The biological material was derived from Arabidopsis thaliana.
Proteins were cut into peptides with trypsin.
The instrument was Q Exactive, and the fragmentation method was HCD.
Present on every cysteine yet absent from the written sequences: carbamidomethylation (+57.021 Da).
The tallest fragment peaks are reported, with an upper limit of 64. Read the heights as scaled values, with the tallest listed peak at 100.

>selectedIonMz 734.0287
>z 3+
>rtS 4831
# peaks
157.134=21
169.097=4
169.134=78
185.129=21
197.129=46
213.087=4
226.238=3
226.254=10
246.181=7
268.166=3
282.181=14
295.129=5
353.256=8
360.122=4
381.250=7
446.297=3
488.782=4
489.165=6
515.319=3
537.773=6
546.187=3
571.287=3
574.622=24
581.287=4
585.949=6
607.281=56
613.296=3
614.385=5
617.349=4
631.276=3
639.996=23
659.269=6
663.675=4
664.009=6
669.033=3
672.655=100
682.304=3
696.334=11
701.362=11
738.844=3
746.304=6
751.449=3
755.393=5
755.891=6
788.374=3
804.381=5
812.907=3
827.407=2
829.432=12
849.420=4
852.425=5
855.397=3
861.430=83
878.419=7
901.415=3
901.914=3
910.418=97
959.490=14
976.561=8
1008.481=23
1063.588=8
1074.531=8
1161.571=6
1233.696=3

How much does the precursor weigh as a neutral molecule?
Applying (m/z − 1.00728) × 3 yields 2199.064 Da.

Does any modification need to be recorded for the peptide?
Yes, namely oxidation on M7 and phosphorylation on S16.

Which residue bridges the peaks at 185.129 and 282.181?
The spacing comes out at 97.052. That corresponds to proline (P), residue mass 97.053.

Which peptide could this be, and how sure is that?
1. LAPVPDM[Oxidation]EGISPQHVS[Phospho]TVVK (prob. 95%)

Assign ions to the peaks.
{"y18^3+": 672.655, "y16^2+": 910.418, "y16-H3PO4^2+": 861.430, "int PV-CO": 169.134, "int PV": 197.129, "y18^2+": 1008.481, "b2": 185.129, "a2": 157.134, "b3": 282.181, "y19^3+": 696.334, "y9-H3PO4": 976.561, "a4": 353.256, "y9": 1074.531, "y10-H3PO4": 1063.588, "b4": 381.250, "y16-CH4SO^2+": 878.419, "y2": 246.181, "y14-H3PO4^2+ iso1": 755.891, "int PDM[Oxidation]E": 489.165, "int PDM[Oxidation]EGI": 659.269, "y9^2+": 537.773, "y10": 1161.571, "y14-H3PO4^2+": 755.393, "y6-H3PO4": 614.385, "y14^2+": 804.381, "y9-H3PO4^2+": 488.782, "y7": 849.420, "y10^2+": 581.287, "y12-H3PO4^2+": 617.349, "int PDM[Oxidation]": 360.122, "int AP": 169.097, "int PD": 213.087, "int APV": 268.166, "y15-H3PO4^2+": 812.907, "y5-H3PO4": 515.319, "y16-NH3^2+": 901.914, "y12-H3PO4": 1233.696, "int PDM[Oxidation]EG": 546.187, "y5": 613.296, "y4": 446.297, "y7-H3PO4": 751.449, "y16-H2O^2+": 901.415}